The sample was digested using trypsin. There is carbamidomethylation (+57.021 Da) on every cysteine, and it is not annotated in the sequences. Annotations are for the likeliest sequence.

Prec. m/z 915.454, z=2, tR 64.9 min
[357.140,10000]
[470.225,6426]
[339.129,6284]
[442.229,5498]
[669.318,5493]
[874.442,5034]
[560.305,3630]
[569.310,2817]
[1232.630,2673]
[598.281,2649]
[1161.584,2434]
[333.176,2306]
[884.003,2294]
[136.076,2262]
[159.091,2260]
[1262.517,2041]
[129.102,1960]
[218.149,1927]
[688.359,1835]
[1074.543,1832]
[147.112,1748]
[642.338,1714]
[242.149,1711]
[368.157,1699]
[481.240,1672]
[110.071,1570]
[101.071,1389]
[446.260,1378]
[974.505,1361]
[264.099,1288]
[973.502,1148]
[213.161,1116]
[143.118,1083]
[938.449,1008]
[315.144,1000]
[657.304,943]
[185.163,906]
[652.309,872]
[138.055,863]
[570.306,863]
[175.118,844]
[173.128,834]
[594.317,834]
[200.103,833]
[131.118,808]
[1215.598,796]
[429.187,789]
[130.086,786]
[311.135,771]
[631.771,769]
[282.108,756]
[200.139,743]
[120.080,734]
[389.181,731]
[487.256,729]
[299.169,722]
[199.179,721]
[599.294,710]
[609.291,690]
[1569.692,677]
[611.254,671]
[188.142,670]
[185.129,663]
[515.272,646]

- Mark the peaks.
  101.071 imm Q; 129.102 y1-18; 130.086 y1-17; 147.112 y1; 159.091 imm W; 200.103 int QA; 200.139 y2-18; 218.149 y2; 242.149 int LQ; 282.108 b3-18; 299.169 int GLQ; 315.144 int WQ; 333.176 y3; 339.129 b4-18; 357.140 b4; 429.187 int WQN; 442.229 a5; 446.260 y4; 470.225 b5; 487.256 y8^2; 560.305 y5; 598.281 b6; 669.318 b7; 688.359 y6; 874.442 y7; 938.449 b10-18; 973.502 y8; 974.505 y8 isotope; 1074.543 y9; 1161.584 y10; 1215.598 y11-17; 1232.630 y11

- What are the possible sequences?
  [-17.0265]-QTSGLQASTVWQNLDAK
Match probability: 99%